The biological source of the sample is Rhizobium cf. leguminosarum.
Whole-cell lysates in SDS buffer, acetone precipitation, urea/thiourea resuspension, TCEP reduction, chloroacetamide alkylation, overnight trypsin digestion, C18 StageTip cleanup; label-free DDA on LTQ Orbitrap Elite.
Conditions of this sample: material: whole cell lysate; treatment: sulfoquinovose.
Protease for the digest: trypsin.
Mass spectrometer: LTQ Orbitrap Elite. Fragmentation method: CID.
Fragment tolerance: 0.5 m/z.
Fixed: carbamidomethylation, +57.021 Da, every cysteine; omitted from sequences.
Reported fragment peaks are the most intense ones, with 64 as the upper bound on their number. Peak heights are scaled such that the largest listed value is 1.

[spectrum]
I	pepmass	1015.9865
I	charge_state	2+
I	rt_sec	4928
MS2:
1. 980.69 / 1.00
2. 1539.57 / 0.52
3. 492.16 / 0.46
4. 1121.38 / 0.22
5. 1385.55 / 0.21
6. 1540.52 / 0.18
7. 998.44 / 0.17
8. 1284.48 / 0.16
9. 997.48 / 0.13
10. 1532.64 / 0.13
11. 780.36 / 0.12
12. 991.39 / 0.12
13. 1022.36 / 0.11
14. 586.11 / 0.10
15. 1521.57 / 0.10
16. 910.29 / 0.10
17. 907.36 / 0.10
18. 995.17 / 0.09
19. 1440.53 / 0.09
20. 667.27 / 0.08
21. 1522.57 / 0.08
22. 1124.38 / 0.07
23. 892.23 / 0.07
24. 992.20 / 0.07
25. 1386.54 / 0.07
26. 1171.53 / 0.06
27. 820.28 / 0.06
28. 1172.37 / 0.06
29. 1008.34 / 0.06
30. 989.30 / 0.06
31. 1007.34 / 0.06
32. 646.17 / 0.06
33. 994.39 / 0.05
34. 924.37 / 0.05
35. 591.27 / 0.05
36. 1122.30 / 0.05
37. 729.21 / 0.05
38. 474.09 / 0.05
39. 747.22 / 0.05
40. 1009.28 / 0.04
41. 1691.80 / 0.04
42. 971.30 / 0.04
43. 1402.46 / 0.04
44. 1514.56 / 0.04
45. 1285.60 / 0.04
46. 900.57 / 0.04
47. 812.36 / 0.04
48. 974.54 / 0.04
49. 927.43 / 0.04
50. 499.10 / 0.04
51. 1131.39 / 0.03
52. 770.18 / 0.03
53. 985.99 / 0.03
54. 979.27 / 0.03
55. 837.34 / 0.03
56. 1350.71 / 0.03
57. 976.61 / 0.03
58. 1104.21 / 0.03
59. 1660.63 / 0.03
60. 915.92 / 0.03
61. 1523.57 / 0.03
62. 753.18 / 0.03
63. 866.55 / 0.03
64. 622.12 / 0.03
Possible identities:
#1 AGEIQFTYVDSNDVPTFK: confident, 99%
Modifications: none; Formula: C92H135N21O31; Error: -2.4 ppm; Bond coverage: 11 of 17; Neutral mass: 2029.958 Da
Labelled peaks: {"492.16": "y4", "591.27": "y5", "820.28": "y7", "907.36": "y8", "1022.36": "y9", "1121.38": "y10", "1284.48": "y11", "1385.55": "y12", "1532.64": "y13", "1660.63": "y14", "980.69": "y17++", "499.10": "b5", "646.17": "b6", "747.22": "b7", "910.29": "b8", "1124.38": "b10", "1440.53": "b13", "1539.57": "b14", "474.09": "y4-H2O", "1514.56": "y13-H2O", "729.21": "b7-H2O", "892.23": "b8-H2O", "991.39": "b9-H2O", "1521.57": "b14-H2O", "992.20": "b9-H2O iso1", "1122.30": "y10 iso1", "1285.60": "y11 iso1", "1386.54": "y12 iso1", "1540.52": "b14 iso1"}